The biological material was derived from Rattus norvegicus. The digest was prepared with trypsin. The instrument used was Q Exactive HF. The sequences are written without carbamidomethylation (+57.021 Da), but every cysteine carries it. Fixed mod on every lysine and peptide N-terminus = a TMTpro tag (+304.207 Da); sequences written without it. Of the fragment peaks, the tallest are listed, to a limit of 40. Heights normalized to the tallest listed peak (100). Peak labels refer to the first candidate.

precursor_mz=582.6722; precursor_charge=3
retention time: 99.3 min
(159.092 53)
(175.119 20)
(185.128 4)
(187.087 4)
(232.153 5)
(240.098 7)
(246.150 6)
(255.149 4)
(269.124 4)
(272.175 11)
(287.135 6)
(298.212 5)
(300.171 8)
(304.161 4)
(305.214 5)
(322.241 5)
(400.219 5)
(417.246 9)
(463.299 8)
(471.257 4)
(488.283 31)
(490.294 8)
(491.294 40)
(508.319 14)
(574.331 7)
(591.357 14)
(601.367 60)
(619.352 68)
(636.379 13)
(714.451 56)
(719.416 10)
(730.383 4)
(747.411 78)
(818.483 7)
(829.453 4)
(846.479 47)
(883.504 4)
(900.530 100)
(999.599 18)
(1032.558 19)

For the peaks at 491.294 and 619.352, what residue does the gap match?
Gap 128.058: glutamine (Q), residue mass 128.059.

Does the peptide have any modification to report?
No, there is none to report.

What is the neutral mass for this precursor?
In daltons, 1744.995, from (m/z − 1.00728) × 3.

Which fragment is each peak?
159.092 → immonium W
175.119 → y1
185.128 → int LA
272.175 → int WL-28
287.135 → y2-17
298.212 → int LLA
300.171 → int WL
304.161 → y2
305.214 → whole tag
400.219 → y3-17
417.246 → y3
463.299 → a1
471.257 → y4-17
488.283 → y4
491.294 → b1
591.357 → a2
601.367 → y5
619.352 → b2
714.451 → y6
719.416 → a3
730.383 → b3-17
747.411 → b3
818.483 → a4
829.453 → b4-17
846.479 → b4
883.504 → y7-17
900.530 → y7
999.599 → y8
1032.558 → b5

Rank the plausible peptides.
1) WQQVWLLALER - 99%

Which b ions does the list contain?
b1, b2, b3, b4 and b5.